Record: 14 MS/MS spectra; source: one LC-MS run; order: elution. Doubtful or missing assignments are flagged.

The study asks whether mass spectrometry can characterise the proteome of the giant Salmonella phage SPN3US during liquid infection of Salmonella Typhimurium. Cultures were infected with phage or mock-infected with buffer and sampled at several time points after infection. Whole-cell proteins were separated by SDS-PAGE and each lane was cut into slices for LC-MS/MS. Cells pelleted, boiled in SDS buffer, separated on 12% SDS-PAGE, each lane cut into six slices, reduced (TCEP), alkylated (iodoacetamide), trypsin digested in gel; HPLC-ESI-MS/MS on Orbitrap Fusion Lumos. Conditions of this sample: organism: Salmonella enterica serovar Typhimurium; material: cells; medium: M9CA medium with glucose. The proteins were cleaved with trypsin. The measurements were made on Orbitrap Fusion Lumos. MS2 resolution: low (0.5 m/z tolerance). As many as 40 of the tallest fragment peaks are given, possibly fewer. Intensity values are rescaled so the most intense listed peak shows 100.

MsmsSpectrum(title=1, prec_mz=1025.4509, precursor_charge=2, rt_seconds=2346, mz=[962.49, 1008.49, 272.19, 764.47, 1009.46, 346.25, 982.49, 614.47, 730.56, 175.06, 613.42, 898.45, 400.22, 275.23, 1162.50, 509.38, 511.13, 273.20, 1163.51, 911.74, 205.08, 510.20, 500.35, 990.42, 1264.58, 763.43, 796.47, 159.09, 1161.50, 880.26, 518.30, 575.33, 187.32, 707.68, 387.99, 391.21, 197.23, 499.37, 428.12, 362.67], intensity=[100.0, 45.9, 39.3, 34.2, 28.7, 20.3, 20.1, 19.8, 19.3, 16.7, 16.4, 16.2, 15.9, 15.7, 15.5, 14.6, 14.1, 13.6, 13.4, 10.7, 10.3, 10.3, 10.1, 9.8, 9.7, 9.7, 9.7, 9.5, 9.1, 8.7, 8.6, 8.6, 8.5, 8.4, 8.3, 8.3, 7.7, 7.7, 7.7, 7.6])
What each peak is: 272.19 [y2], 614.47 [y5], 175.06 [y1], 400.22 [y3], 205.08 [b2], 990.42 [y8], 1161.50 [y10 or b12], 391.21 [b4], 499.37 [y4]
Candidate peptides:
- GM(ox)GESNPVTGNTC(cam)DN(deam)VKPR (long shot, 35%)

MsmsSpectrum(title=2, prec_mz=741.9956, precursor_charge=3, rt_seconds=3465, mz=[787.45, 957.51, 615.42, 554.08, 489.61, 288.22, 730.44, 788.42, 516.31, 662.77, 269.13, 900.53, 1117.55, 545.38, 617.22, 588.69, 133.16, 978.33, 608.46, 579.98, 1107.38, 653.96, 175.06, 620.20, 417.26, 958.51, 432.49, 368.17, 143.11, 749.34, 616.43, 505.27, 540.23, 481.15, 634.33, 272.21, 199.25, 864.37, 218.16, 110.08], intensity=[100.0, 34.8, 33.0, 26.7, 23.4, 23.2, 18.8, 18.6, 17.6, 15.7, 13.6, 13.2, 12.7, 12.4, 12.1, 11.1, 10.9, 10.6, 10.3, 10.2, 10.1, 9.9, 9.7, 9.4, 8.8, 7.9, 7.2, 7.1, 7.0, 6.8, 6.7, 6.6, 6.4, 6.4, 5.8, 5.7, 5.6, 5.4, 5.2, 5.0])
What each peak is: 787.45 [y7], 957.51 [y9], 615.42 [y5], 554.08 [b9^2], 489.61 [b8^2], 288.22 [y2], 730.44 [y6], 788.42 [y7 isotope], 516.31 [y4], 662.77 [b11^2], 269.13 [b2], 900.53 [y8], 1117.55 [y10], 545.38 [b9-H2O^2], 978.33 [b8], 1107.38 [b9], 653.96 [b11-H2O^2], 175.06 [y1], 620.20 [b5], 417.26 [y3], 958.51 [y9 isotope], 368.17 [b3], 749.34 [b6], 616.43 [y5 isotope], 505.27 [b4], 634.33 [b10^2], 864.37 [b7], 110.08 [imm. H]
Candidate peptides:
- MHVHDEN(deam)NEC(cam)GIGDVVEIR (likely, 75%)
- MHVHDENN(deam)EC(cam)GIGDVVEIR (long shot, 20%)
The fragments leave the site open.

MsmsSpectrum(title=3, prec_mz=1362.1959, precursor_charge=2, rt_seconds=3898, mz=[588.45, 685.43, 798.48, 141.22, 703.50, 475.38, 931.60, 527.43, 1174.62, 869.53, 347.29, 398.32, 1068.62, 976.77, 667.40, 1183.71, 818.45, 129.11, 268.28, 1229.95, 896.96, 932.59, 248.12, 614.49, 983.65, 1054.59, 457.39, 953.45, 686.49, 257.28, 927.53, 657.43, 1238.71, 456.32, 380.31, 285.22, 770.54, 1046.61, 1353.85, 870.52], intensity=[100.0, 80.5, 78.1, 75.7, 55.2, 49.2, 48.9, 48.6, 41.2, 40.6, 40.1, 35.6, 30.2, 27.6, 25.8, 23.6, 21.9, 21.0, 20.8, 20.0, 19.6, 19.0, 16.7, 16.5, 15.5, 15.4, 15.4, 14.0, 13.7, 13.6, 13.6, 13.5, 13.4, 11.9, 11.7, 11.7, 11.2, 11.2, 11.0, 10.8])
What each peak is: 588.45 [y5], 685.43 [b6], 798.48 [b7], 703.50 [y6], 475.38 [y4], 931.60 [y8], 527.43 [b4], 1174.62 [y11], 869.53 [b8], 347.29 [y3], 398.32 [b3], 1068.62 [b20^2], 667.40 [b6-H2O], 1183.71 [b11], 818.45 [y7], 129.11 [y1-H2O], 268.28 [b2-NH3], 896.96 [b17^2], 932.59 [y8 isotope], 248.12 [y2], 614.49 [b5], 983.65 [b9], 1054.59 [b10], 457.39 [y4-H2O], 953.45 [b18^2], 257.28 [a2], 657.43 [a6], 1238.71 [b23^2], 380.31 [b3-H2O], 285.22 [b2], 770.54 [a7], 1046.61 [y9], 870.52 [b8 isotope]
Candidate peptides:
- K(cam)VLESAIANAEHNDGADIDDLKVTK (toss-up, 60%)
- (cam)-KVLESAIANAEHNDGADIDDLKVTK (long shot, 10%)
The fragments leave the site open.

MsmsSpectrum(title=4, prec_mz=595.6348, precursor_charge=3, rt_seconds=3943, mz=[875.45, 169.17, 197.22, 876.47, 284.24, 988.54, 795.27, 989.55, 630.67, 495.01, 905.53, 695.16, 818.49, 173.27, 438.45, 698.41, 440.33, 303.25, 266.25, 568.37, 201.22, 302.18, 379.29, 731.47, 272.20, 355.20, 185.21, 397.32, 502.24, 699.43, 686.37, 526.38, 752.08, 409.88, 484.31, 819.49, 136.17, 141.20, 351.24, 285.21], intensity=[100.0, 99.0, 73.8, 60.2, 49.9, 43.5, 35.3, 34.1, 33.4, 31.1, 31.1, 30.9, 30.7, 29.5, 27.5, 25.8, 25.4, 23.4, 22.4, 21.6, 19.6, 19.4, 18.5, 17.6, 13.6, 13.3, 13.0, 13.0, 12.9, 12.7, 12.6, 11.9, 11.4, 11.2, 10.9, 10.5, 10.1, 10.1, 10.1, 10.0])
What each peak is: 875.45 [y8], 169.17 [a2], 197.22 [b2], 876.47 [y8 isotope], 284.24 [b3], 988.54 [y9], 795.27 [y15^2], 989.55 [y9 isotope], 630.67 [y12^2], 495.01 [y9^2], 695.16 [y13^2], 818.49 [y7], 438.45 [y8^2], 698.41 [b7], 440.33 [y4], 303.25 [y3], 266.25 [b3-H2O], 568.37 [y5], 379.29 [b4-H2O], 731.47 [y6], 397.32 [b4], 699.43 [b7 isotope], 526.38 [b5], 409.88 [y7^2], 484.31 [b10^2], 819.49 [y7 isotope], 136.17 [imm. Y]
Candidate peptides:
- (+26)-VASIEGDVLGSYQHGAR (toss-up, 45%)
- (+26)-VASLEGDVLGSYQHGAR (toss-up, 45%)
Leucine and isoleucine cannot be told apart here.

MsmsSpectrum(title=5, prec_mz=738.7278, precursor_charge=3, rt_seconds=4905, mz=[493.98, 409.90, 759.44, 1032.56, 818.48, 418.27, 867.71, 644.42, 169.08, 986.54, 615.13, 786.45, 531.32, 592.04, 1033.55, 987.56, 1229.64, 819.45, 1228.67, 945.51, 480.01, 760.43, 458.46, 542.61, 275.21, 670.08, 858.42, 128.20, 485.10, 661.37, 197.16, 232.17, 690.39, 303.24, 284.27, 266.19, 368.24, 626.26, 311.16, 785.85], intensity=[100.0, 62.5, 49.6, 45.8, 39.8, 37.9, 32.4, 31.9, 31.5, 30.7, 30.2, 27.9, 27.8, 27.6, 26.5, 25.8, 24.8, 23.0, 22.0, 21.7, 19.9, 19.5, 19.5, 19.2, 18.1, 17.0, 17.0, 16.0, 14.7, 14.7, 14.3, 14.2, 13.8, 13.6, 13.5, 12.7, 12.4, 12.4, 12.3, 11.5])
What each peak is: 493.98 [b8^2], 409.90 [b6^2], 759.44 [y7], 1032.56 [y10], 818.48 [b6], 418.27 [y4], 644.42 [y6], 986.54 [b8], 615.13 [y12^2], 531.32 [y5], 592.04 [b10^2], 1033.55 [y10 isotope], 819.45 [b6 isotope], 1228.67 [y12], 945.51 [y9], 760.43 [y7 isotope], 458.46 [b7^2], 542.61 [b9^2], 275.21 [a2], 670.08 [b12-H2O^2], 858.42 [y8], 128.20 [a1], 232.17 [y2], 690.39 [b5], 303.24 [b2], 266.19 [y5^2], 785.85 [b14^2]
Candidate peptides:
- (ac)-LFIHHQPAPVSSVDLLGEGR (very likely, 85%)
Modified residues: acetylation on the N-terminus; Molecular formula: C100H156N28O29; Calculated mass: 2213.1593 Da; Explained intensity: 75%; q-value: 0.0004

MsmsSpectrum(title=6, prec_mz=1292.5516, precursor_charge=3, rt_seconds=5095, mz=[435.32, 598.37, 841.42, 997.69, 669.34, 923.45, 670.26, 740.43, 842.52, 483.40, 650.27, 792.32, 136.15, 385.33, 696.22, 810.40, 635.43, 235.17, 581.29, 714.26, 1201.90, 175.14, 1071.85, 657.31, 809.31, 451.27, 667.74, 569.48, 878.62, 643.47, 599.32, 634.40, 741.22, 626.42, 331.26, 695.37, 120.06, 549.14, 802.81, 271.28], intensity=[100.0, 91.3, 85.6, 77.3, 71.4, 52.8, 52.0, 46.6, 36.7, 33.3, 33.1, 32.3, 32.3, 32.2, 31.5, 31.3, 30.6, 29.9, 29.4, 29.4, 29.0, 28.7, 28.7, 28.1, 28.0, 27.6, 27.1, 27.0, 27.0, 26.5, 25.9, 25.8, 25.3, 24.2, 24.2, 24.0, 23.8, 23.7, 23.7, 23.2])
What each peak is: 435.32 [y4], 598.37 [y5], 841.42 [y8], 997.69 [y10], 669.34 [y6], 923.45 [b8], 740.43 [y7], 842.52 [y8 isotope], 136.15 [imm. Y], 696.22 [b6], 581.29 [y5-NH3 or a5], 809.31 [b7], 878.62 [y16^2], 599.32 [y5 isotope], 331.26 [y3-NH3], 120.06 [imm. F]
Candidate peptides:
- NQDNHSINSQN(deam)GDGVGYTM(ox)AYEFDGFGVTAAYSNSK (toss-up, 40%)
- NQDNHSINSQNGDGVGYTM(ox)AYEFDGFGVTAAYSNSK with an M+1 precursor (long shot, 35%)

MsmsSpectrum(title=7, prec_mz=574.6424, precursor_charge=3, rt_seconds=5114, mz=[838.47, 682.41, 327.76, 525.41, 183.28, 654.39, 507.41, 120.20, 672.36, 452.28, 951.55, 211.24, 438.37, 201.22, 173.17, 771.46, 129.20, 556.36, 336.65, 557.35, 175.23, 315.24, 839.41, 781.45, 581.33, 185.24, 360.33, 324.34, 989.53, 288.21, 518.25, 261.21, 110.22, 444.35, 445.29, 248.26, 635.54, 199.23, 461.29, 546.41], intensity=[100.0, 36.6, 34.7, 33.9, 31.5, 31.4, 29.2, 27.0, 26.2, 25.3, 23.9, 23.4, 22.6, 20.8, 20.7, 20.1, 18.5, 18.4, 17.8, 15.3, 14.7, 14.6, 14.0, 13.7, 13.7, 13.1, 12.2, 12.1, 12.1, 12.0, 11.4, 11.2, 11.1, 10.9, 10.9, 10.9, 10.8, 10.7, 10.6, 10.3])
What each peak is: 838.47 [y8], 682.41 [y6], 525.41 [b5], 183.28 [a2], 654.39 [b6-H2O], 507.41 [b5-H2O], 120.20 [imm. F], 672.36 [b6], 452.28 [y4], 951.55 [y9], 211.24 [b2], 438.37 [b4], 771.46 [b7], 129.20 [y1-H2O], 839.41 [y8 isotope], 781.45 [y7], 581.33 [y5], 324.34 [b3], 248.26 [y2]
Candidate peptides:
- (+26)-ALLNSM(ox)VIGVTEGFTK (very likely, 85%)
Modified residues: an acetaldehyde adduct on the N-terminus and oxidation on M6; Calculated mass: 1720.9070 Da; Explained intensity: 63%; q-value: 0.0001

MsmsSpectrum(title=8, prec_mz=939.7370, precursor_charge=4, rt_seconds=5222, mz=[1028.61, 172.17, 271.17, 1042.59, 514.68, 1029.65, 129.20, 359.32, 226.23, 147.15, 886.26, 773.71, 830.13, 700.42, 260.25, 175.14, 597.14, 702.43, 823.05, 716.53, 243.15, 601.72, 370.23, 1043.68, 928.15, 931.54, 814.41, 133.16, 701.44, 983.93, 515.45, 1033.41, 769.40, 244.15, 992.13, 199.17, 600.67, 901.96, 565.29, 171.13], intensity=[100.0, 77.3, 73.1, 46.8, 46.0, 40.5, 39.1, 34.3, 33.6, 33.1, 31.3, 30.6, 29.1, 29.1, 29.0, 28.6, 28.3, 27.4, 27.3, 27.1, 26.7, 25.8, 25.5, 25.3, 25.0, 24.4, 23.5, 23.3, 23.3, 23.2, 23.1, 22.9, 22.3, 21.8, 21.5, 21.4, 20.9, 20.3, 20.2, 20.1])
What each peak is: none
Candidate peptides: unknown

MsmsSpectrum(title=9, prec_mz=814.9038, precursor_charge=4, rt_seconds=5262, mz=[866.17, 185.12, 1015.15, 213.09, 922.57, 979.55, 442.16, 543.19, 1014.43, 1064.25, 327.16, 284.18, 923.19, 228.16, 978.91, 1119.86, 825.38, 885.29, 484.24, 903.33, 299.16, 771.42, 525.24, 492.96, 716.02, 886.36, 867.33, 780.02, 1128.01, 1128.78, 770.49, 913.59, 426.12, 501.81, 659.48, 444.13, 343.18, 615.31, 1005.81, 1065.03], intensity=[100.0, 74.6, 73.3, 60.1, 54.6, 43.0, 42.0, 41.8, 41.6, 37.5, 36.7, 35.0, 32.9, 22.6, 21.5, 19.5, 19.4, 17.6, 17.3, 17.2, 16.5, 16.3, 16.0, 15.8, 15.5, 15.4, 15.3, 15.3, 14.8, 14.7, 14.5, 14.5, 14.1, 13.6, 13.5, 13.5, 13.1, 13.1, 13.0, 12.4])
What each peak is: 866.17 [y15^2], 185.12 [a2], 213.09 [b2], 922.57 [y16^2], 442.16 [b4], 543.19 [b5], 1014.43 [y18^2], 1064.25 [y19^2], 327.16 [b3], 284.18 [y2], 978.91 [y17^2], 825.38 [y7], 885.29 [b9-H2O], 484.24 [y4], 903.33 [b9], 299.16 [a3], 525.24 [b5-H2O], 716.02 [y12^2], 780.02 [y13^2], 1128.01 [y20^2], 501.81 [b10^2], 659.48 [y11^2], 615.31 [b12^2 or y16^3]
Candidate peptides:
- (+26)-DANDTGSTDVQVALLTAQINHLQGHFAEHK (very likely, 85%)
Modified residues: an acetaldehyde adduct on the N-terminus; Calculated mass: 3255.5909 Da; Explained intensity: 67%; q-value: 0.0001

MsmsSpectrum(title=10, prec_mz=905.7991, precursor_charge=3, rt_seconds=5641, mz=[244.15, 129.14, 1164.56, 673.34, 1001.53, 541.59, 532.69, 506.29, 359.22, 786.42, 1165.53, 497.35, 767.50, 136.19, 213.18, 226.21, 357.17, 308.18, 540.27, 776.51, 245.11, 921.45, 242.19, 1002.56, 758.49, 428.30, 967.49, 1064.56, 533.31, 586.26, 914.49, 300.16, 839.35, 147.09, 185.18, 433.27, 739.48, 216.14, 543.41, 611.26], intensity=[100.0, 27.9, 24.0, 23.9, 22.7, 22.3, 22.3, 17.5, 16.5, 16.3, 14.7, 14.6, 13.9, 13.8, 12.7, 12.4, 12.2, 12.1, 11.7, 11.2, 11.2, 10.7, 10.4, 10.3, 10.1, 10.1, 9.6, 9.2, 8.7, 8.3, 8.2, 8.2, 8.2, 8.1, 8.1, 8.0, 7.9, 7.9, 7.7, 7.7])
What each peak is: 244.15 [y2], 129.14 [y1-H2O], 1164.56 [y10], 673.34 [y6], 1001.53 [y9], 506.29 [b9^2], 359.22 [y3], 786.42 [y7], 1165.53 [y10 isotope], 767.50 [b14-H2O^2], 136.19 [imm. Y], 226.21 [y2-H2O], 776.51 [b14^2], 1002.56 [y9 isotope], 1064.56 [b10-H2O], 586.26 [y5], 914.49 [y8], 147.09 [y1]
Candidate peptides:
- (ac)-STLKPEGQQALDQLYSQLSNLDPK (long shot, 35%)

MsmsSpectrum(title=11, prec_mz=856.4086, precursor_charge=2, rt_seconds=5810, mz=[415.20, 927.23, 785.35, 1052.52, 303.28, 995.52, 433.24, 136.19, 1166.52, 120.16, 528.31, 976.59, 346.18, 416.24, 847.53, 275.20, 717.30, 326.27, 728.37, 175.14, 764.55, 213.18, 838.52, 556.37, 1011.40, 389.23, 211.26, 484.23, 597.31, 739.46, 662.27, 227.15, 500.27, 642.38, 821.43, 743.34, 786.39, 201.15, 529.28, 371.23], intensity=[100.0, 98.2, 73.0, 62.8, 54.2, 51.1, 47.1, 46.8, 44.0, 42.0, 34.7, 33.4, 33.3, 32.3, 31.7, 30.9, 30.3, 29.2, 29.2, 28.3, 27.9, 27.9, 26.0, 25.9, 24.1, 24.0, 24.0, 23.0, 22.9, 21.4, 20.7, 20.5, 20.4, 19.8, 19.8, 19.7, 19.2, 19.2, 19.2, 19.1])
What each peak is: 415.20 [b4-H2O], 785.35 [y7], 1052.52 [y10], 995.52 [y9], 433.24 [b4], 1166.52 [y11], 120.16 [imm. F], 528.31 [b5-H2O], 346.18 [b3], 416.24 [b4-H2O isotope], 847.53 [precursor-H2O^2], 717.30 [b7], 728.37 [y6], 175.14 [y1], 556.37 [y4], 642.38 [b6-H2O], 786.39 [y7 isotope]
Candidate peptides:
- TN(-nh3)FSLNGPLGGDFSFR (likely, 70%)

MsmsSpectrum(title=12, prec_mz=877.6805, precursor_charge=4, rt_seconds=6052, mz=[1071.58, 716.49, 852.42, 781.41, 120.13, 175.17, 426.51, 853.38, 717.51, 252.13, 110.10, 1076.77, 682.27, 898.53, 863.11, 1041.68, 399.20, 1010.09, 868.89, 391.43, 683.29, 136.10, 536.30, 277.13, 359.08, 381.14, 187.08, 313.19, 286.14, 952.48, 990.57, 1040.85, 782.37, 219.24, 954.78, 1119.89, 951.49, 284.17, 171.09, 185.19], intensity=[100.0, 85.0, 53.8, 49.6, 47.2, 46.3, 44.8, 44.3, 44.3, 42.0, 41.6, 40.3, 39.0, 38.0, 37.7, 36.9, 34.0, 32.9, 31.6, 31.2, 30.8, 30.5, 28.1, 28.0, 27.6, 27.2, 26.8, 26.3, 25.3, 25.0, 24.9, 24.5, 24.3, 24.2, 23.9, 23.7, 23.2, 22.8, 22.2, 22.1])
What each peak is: 716.49 [y6], 852.42 [b8], 781.41 [b7], 120.13 [imm. F], 175.17 [y1], 717.51 [y6 isotope], 252.13 [b2], 110.10 [imm. H], 1076.77 [y19^2 or y9], 682.27 [b6], 898.53 [y15^2], 863.11 [y14^2], 399.20 [b3], 391.43 [b7^2], 359.08 [y6^2], 381.14 [b3-H2O], 187.08 [y3^2], 990.57 [y17^2], 782.37 [b7 isotope], 954.78 [y16^2], 951.49 [b9]
Candidate peptides:
- HNFPDAVAVEM(ox)EATAIAHVC(cam)HN(deam)FNVPFVVVR (toss-up, 60%)
- HNFPDAVAVEM(ox)EATAIAHVC(cam)HNFN(deam)VPFVVVR (long shot, 30%)
The fragments leave the site open.

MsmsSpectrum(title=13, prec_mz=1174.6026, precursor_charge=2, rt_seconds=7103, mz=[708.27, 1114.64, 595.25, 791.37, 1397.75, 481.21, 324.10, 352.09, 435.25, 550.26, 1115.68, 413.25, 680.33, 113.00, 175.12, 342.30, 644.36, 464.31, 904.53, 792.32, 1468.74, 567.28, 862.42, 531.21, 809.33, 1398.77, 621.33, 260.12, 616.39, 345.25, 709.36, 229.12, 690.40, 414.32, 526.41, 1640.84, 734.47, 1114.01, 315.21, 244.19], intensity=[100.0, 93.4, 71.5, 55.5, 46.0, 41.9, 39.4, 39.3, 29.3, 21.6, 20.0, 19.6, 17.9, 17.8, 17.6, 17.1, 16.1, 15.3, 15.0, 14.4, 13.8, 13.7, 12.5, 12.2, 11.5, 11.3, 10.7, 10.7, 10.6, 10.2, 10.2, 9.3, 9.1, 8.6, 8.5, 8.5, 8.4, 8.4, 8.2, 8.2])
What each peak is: 708.27 [b5], 1114.64 [y10], 595.25 [b4], 791.37 [y7 or b6-H2O], 1397.75 [y13], 481.21 [b3], 324.10 [a2], 352.09 [b2], 435.25 [y3], 550.26 [y4], 1115.68 [y10 isotope], 680.33 [a5], 175.12 [y1], 904.53 [y8], 1468.74 [y14], 567.28 [a4], 862.42 [b7-H2O], 809.33 [b6], 1398.77 [y13 isotope], 621.33 [y5], 709.36 [b5 isotope], 690.40 [b5-H2O or y13-H2O^2], 1640.84 [y16], 734.47 [y6]
Candidate peptides:
- (cam)-M(ox)FENITAAPADPILGLADLFR (likely, 75%)

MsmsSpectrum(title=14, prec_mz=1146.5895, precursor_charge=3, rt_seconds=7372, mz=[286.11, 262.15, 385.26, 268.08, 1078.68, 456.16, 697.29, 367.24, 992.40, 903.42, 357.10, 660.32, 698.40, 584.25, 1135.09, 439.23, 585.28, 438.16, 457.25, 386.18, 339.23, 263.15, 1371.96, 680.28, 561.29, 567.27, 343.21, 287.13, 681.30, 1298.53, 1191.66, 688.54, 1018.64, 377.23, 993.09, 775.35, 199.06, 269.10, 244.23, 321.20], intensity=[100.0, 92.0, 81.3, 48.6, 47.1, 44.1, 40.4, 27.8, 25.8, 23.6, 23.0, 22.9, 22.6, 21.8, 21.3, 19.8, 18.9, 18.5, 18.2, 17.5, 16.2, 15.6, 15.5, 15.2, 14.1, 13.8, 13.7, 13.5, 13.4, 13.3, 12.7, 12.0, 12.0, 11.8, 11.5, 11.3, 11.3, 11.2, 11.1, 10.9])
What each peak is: 286.11 [b2], 262.15 [y2], 385.26 [b3], 268.08 [b2-H2O], 456.16 [b4], 697.29 [b6], 367.24 [b3-H2O], 992.40 [y18^2], 903.42 [y8], 357.10 [a3], 660.32 [y6], 698.40 [b6 isotope], 584.25 [b5], 439.23 [b4-NH3], 438.16 [b4-H2O], 457.25 [b4 isotope], 386.18 [b3 isotope], 680.28 [b6-NH3], 561.29 [y5], 567.27 [b5-NH3], 1018.64 [y9 or y28^3], 377.23 [y3], 775.35 [y7]
Candidate peptides:
- (ac)-ENVAQLFNVLLGDSHGLNIETLDKDVALDSR (long shot, 35%)